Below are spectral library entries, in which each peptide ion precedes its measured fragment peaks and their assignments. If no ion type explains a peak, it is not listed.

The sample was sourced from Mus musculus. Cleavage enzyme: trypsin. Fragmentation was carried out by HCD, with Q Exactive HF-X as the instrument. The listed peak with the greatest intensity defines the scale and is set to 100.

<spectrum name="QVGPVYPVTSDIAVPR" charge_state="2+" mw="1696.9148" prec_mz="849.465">
<MZ>1470.797 1413.782 1217.652 1054.589 957.535 858.472 840.459 757.419 644.345 627.316 609.331 555.361 527.800 464.251 365.181 360.192 285.157 272.172 254.150 228.134 200.139 175.119 136.076</MZ>
<I>17.0 6.9 24.3 100.0 7.4 12.6 22.6 5.0 4.4 5.1 8.7 15.6 5.3 21.3 8.2 5.7 8.1 18.2 19.4 13.9 27.9 16.1 18.6</I>
<ann>"y14" "y13" "y11" "y10" "y9" "y8" "b8" "y7" "b6" "b6-NH3" "y11²⁺" "y5" "y10²⁺" "b5-NH3" "b4-NH3" "int(PVY)" "b3" "y2" "int(VGP)" "b2" "a2" "y1" "imm(Y)"</ann>
</spectrum>
P(correct): 99%

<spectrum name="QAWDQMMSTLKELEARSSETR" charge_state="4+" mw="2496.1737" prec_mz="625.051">
<MZ>1056.505 934.970 869.445 803.923 760.410 709.883 653.344 621.048 620.800 589.292 580.292 579.965 524.771 483.196 403.709 369.156 314.171 276.167 244.093 215.138 200.103 187.144 182.093 175.119 172.108</MZ>
<I>20.1 33.1 67.7 100.0 34.9 28.1 50.1 35.9 48.6 34.2 14.9 16.4 18.6 14.6 48.2 13.5 10.4 64.1 37.6 23.3 22.2 18.0 17.5 31.4 27.2</I>
<ann>"y18²⁺" "y16²⁺" "y15²⁺" "y14²⁺" "y13²⁺" "y12²⁺" "y11²⁺" "precursor-NH3⁴⁺+i" "precursor-NH3⁴⁺" "y10²⁺" "y10-H2O²⁺" "y15³⁺" "y9²⁺" "b4-H2O" "y7²⁺" "b3-NH3" "int(LEA)" "y2" "int(DQ)" "int(TL)" "b2" "int(TL-CO)" "b2-H2O" "y1" "a2"</ann>
</spectrum>
P(correct): 99%

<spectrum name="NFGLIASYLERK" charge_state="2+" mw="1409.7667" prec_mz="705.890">
<MZ>1149.664 1092.643 979.556 866.472 795.437 697.372 648.871 319.140 303.214 262.119 234.124 136.076 129.102 120.081</MZ>
<I>44.8 11.0 65.5 82.5 37.4 21.5 8.0 100.0 10.6 78.7 75.7 27.4 40.4 55.2</I>
<ann>"y10" "y9" "y8" "y7" "y6" "precursor-NH3²⁺" "y11²⁺" "b3" "y2" "b2" "a2" "imm(Y)" "y1-H2O" "imm(F)"</ann>
</spectrum>
P(correct): 99%